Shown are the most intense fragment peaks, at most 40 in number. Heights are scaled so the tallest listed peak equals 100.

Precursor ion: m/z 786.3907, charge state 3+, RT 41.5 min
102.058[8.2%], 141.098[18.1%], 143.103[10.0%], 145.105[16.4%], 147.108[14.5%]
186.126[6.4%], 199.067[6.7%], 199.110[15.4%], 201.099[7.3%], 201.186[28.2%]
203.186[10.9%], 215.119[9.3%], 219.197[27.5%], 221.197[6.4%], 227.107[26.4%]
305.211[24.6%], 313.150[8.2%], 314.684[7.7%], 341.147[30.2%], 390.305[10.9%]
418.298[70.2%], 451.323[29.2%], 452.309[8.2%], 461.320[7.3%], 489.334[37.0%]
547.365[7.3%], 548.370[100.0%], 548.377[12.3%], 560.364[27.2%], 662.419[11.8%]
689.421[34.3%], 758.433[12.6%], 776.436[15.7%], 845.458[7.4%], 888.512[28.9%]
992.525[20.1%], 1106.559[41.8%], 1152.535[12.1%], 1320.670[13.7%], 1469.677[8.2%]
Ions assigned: {"y1": 451.32, "y2": 548.37, "y3": 662.42, "y5": 888.51, "y7": 1152.54, "b1": 418.30, "b2": 489.33, "b3": 560.36, "b4": 689.42, "b5": 776.44, "b7": 992.53, "b8": 1106.56, "b10": 1320.67, "b11": 1469.68, "b5-H2O": 758.43, "b6-H2O": 845.46, "a1": 390.31, "internal-PEN": 341.15, "tag ion": 305.21}
Leading candidate: [+304.2054]-IAAESSENVDC[+45.9877]PENPK[+304.2054] (0.99)
Modifications: an iTRAQ 8-plex tag on the N-terminus, methylthio (MMTS) blocking on C11 and an iTRAQ 8-plex tag on K16
Chemical formula: C84[13C]14H161N25[15N]2O35S2
Calculated mass: 2356.1500 Da
Precursor error: +0.1 ppm
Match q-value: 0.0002
Residues whose order the peaks leave open: S6-E7, P12-E13

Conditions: Sample from Homo sapiens. Recorded for this sample: strain: Calu-3; material: cells. Digestion was done with trypsin. For these measurements the instrument was TripleTOF 5600.